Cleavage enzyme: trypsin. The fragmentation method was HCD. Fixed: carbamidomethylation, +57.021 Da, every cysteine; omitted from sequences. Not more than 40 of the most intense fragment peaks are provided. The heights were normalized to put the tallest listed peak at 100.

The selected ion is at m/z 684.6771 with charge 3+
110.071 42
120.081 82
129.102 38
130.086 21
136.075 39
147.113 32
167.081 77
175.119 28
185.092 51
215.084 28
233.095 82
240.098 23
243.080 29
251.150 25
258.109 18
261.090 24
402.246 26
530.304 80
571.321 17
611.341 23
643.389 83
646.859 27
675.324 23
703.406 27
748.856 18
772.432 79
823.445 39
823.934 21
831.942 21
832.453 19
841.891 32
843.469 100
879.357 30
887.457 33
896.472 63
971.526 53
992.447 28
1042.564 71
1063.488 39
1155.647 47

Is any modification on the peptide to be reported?
No, none.

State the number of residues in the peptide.
It has 17 residues.

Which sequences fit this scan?
EMEQELHLAQAEIQNLR, 99%

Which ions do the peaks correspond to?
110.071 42 immonium H
120.081 82 none
129.102 38 none
130.086 21 none
136.075 39 none
147.113 32 none
167.081 77 none
175.119 28 y1
185.092 51 none
215.084 28 none
233.095 82 a2
240.098 23 internal-EQ-18
243.080 29 b2-18
251.150 25 internal-LH
258.109 18 internal-EQ
261.090 24 b2
402.246 26 y3
530.304 80 y4
571.321 17 none
611.341 23 none
643.389 83 y5
646.859 27 y11^2
675.324 23 none
703.406 27 none
748.856 18 none
772.432 79 y6
823.445 39 y14-17^2
823.934 21 none
831.942 21 none
832.453 19 none
841.891 32 none
843.469 100 y7
879.357 30 none
887.457 33 none
896.472 63 y15^2
971.526 53 y8
992.447 28 b8-18
1042.564 71 y9
1063.488 39 b9-18
1155.647 47 y10

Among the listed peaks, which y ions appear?
y1, y3, y4, y5, y6, y7, y8, y9, y10, y11 and y15.

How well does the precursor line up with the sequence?
Error in ppm: -0.5 (calculated m/z 684.6775).

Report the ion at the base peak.
At m/z 843.469 the ion is y7, which denotes the last 7 residues (AEIQNLR), charge 1+.

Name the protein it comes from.
Coiled-coil domain-containing protein 136 (Ccdc136, Q3TVA9, Mus musculus), residues 136 to 152.